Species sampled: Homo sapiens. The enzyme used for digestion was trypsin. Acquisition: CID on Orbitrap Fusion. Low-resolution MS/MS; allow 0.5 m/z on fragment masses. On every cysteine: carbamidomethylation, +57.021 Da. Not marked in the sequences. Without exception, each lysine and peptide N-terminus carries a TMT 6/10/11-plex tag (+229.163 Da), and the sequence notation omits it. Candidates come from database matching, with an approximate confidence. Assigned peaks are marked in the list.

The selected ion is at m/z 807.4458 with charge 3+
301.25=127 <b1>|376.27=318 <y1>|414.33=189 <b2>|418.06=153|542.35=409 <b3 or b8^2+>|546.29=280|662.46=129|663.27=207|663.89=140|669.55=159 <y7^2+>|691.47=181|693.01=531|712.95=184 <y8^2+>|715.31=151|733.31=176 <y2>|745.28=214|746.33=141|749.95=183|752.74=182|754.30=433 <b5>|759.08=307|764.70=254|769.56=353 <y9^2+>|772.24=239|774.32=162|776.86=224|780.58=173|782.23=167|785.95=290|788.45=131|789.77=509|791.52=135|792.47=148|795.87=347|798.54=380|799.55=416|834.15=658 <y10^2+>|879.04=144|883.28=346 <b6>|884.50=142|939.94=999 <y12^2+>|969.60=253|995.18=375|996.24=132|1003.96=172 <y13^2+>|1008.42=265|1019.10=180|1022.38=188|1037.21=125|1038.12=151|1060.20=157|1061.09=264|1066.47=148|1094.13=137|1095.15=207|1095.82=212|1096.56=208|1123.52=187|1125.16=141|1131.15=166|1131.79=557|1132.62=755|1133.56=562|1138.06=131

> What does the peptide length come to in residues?
15 residues.

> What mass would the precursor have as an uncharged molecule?
2419.316 Da, found by subtracting 1.00728 from the m/z and multiplying the difference by 3.

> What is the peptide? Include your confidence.
AIQPDELSSCGWNKK - 99%

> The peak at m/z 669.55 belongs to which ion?
The peak at m/z 669.55 belongs to y7^2+, i.e. the last 7 residues (SCGWNKK), charge 2+.

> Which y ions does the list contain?
y1, y2, y7, y8, y9, y10, y12 and y13.

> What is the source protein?
Ras-specific guanine nucleotide-releasing factor RalGPS2 (RALGPS2, Q86X27), residues 67 to 81.